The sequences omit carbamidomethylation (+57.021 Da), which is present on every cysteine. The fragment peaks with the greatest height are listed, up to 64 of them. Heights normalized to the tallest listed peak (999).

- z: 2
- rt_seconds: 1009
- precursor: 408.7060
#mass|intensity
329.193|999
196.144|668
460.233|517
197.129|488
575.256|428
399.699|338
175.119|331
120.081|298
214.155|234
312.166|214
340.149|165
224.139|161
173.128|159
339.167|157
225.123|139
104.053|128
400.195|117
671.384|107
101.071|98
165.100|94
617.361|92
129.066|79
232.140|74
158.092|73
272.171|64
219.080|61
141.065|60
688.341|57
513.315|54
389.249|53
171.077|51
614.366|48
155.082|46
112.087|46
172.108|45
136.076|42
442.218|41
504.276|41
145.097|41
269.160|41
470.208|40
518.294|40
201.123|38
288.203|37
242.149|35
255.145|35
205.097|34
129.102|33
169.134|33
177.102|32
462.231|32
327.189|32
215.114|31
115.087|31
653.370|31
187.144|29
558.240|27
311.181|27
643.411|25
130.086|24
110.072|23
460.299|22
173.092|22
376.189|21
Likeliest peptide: QLDMPGR (0.99)
Modifications: none
Monoisotopic mass: 815.3960 Da
Precursor error: +1.8 ppm
Share of listed intensity explained: 58%
Bond coverage: 6 of 6
Residues the ladder does not order: none
Peak labels:
a1 101.071
imm(M) 104.053
imm(R-NH3) 112.087
int. PG 155.082
y1-NH3 158.092
y1 175.119
a2 214.155
y2-NH3 215.114
b2-H2O 224.139
b2-NH3 225.123
y2 232.140
b2 242.149
y3-H2O 311.181
y3-NH3 312.166
y3 329.193
b3-H2O 339.167
b3-NH3 340.149
p-H2O++ 399.699
p-NH3++ 400.195
y4 460.233
b4-H2O 470.208
y5 575.256
y6 688.341

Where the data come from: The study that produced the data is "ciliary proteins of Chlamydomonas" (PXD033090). Derived from Chlamydomonas reinhardtii. Conditions of this sample: strain: 21gr (CC-1690, mt+); genotype: wild type; material: cilia. Protease: trypsin. Note that the data were acquired on Q Exactive HF with HCD fragmentation.